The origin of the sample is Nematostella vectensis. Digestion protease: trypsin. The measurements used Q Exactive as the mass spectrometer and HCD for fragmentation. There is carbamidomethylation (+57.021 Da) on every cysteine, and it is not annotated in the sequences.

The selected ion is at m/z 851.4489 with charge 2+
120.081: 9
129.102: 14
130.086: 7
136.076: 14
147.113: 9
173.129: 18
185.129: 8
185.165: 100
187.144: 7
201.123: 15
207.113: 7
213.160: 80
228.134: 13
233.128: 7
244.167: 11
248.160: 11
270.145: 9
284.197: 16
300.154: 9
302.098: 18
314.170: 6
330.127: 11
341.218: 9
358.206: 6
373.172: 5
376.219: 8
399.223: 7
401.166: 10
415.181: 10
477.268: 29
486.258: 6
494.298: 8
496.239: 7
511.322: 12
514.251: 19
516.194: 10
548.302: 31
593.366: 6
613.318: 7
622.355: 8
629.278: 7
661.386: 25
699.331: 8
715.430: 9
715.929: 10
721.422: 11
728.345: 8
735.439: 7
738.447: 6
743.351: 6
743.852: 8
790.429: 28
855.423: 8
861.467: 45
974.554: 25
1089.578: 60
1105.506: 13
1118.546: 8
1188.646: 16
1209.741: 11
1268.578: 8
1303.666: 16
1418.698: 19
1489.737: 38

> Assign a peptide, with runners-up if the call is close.
1) VLADDVDLAELATQTK (99%)

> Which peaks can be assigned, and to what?
y1+ at 147.113; y2+ at 248.160; y3+ at 376.219; y4+ at 477.268; y5+ at 548.302; y6+ at 661.386; y7+ at 790.429; y8+ at 861.467; y9+ at 974.554; y10+ at 1089.578; y11+ at 1188.646; y12+ at 1303.666; y13+ at 1418.698; y14+ at 1489.737; b2+ at 213.160; b3+ at 284.197; b4+ at 399.223; b5+ at 514.251; b6+ at 613.318; b7+ at 728.345; y1-H2O+ at 129.102; y1-NH3+ at 130.086; y3-H2O+ at 358.206; b5-H2O+ at 496.239; a2+ at 185.165; a5+ at 486.258; internal-LA at 185.129; internal-LAD at 300.154; internal-ADD at 302.098; internal-LAE at 314.170; internal-DDV at 330.127; internal-ADDV at 401.166; internal-LADD at 415.181